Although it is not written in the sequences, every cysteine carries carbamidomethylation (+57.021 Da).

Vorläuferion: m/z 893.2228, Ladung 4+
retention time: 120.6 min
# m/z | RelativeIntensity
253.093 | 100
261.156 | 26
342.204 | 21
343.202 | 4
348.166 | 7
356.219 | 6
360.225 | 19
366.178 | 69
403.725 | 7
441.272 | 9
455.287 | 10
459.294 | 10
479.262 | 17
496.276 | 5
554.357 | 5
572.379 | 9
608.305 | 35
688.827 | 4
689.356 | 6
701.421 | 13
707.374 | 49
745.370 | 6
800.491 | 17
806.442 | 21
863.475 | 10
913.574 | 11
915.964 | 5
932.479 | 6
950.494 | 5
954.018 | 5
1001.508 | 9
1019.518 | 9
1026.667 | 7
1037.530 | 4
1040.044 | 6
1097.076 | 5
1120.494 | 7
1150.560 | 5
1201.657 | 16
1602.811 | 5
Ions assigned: 261.156 [y2], 360.225 [y3], 459.294 [y4], 572.379 [y5], 701.421 [y6], 800.491 [y7], 913.574 [y8], 1026.667 [y9], 954.018 [y16++], 1040.044 [y18++], 1201.657 [y21++], 253.093 [b2], 366.178 [b3], 479.262 [b4], 608.305 [b5], 707.374 [b6], 806.442 [b7], 403.725 [b7++], 950.494 [b9], 1037.530 [b10], 343.202 [y3-NH3], 348.166 [b3-H2O], 932.479 [b9-H2O], 1019.518 [b10-H2O], 1150.560 [b11-H2O], 342.204 [int IEV], 356.219 [int IIE], 441.272 [int IEVV], 455.287 [int IIEV], 496.276 [int PLIGD]
Proposed peptide: DHIIEVVGSSMPLIGDHQDEDKQLIVELVVNK
Estimated probability: 0.99
Formula: C156H257N41O52S | Calculated monoisotopic mass: 3568.8447 Da | Cleavages seen: 19 of 31 | Organism: Felis catus

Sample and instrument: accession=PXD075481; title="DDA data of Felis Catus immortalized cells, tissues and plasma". In terms of species, the sample is from Felis catus. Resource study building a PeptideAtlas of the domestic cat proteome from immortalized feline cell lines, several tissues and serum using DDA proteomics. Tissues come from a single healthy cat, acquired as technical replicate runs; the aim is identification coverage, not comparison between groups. Recorded for this sample: material: brain tissue; health: healthy. Enzyme: trypsin. Fragment spectra were generated by HCD and measured on Q Exactive HF.